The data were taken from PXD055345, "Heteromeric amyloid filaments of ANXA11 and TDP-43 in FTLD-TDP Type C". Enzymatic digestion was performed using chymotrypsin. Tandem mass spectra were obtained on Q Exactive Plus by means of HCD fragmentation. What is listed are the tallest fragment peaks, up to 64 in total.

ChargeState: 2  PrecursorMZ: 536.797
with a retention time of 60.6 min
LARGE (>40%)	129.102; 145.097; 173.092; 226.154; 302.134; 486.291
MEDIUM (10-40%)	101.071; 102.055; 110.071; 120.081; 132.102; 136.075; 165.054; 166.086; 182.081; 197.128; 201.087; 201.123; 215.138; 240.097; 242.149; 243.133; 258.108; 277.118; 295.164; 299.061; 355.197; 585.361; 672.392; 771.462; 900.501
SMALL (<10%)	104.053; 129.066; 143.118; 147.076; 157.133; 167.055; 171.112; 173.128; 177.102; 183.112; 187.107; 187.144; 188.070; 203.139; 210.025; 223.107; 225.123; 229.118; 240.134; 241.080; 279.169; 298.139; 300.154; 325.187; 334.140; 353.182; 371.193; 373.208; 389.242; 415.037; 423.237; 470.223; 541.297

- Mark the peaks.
  Imm-E 102.055
y(1) 132.102
a(2) 145.097
b(2) 173.092
y(2)-H2O 243.133
AEV internal 300.154
b(3) 302.134
PKE internal 355.197
y(3) 389.242
b(5)-H2O 470.223
y(4) 486.291
y(5) 585.361
y(6) 672.392
y(7) 771.462
y(8) 900.501

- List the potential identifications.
  * TAEVSVPKEL	near certain

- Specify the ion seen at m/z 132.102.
  The ion at m/z 132.102 is y(1), corresponding to the last residue (L), charge 1+.

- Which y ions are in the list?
  y1, y3, y4, y5, y6, y7 and y8.

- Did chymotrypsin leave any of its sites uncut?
  None.

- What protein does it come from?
  Leukotriene A-4 hydrolase (LTA4H, P09960), residues 158 to 167.